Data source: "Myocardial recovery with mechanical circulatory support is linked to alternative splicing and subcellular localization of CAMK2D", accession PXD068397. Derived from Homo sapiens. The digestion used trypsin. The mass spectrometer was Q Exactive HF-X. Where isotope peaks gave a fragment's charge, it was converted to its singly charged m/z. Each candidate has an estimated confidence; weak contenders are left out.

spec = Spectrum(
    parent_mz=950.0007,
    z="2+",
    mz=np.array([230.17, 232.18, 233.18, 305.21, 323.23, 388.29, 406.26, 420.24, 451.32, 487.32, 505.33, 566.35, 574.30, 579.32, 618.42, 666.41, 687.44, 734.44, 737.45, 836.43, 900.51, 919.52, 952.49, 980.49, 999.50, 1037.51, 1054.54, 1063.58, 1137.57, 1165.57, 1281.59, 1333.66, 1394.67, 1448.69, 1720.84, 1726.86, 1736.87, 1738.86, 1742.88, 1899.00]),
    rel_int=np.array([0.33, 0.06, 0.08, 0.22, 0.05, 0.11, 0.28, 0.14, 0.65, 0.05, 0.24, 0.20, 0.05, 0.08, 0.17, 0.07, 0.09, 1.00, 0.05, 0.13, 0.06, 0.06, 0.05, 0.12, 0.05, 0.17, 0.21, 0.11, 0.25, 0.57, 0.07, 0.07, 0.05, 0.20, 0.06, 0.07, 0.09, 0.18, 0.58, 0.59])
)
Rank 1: (tmtpro)-DISTN(deam)YYASQK(tmtpro)
Confidence: fairly high, 90%
Other possibilities: none
Mods: a TMTpro tag on the N-terminus, deamidation on N5 and a TMTpro tag on K11
Calculated monoisotopic mass: 1897.9919 Da
Precursor mass error: -2.6 ppm
Intensity explained: 33%
Cleavages seen: 6 of 10
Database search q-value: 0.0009
Source protein: Endoplasmin (HSP90B1, P14625)
Residues: 672-682
Organism: Homo sapiens
Neutral mass: 1897.987 Da
Fragment ions: y1 = 451.32; y3 = 666.41; y4 = 737.45; y5 = 900.51; y6 = 1063.58; b1 = 420.24; b5 = 836.43; b6 = 999.50; b10 = 1448.69; a2 = 505.33; parent = 1899.00; cleaved tag = 305.21